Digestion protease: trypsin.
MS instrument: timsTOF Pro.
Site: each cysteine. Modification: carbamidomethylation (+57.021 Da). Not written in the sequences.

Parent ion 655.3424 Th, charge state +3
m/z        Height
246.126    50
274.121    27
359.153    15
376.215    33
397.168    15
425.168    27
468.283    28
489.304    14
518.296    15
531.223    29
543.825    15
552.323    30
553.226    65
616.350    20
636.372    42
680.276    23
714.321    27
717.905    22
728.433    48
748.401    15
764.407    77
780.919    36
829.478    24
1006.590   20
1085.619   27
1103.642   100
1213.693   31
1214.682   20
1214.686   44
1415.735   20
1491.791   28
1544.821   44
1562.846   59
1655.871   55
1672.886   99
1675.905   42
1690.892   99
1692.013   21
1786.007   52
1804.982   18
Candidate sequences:
  CLQETTQPLKEFLTQK (prob. 0.99)
Elemental formula: C86H142N22O28S
Error: -1.6 ppm
Intensity explained: 65%
Precursor neutral mass: 1963.005 Da
Annotated peaks: 1103.642 is y9; 1672.886 is y14-H2O; 1690.892 is y14; 1562.846 is y13; 1786.007 is y15-H2O; 246.126 is a2; 728.433 is int PLKEFL; 1214.686 is y10-H2O 13C; 1544.821 is y13-H2O; 636.372 is y5; 376.215 is y3; 1213.693 is y10-H2O; 552.323 is y9++; 531.223 is b4; 468.283 is int PLKE; 274.121 is b2; 1085.619 is y9-H2O; 1006.590 is y8; 616.350 is y10++; 1214.682 is y10-NH3; 518.296 is int LKEF; 748.401 is y6-NH3; 359.153 is int QET; 489.304 is y4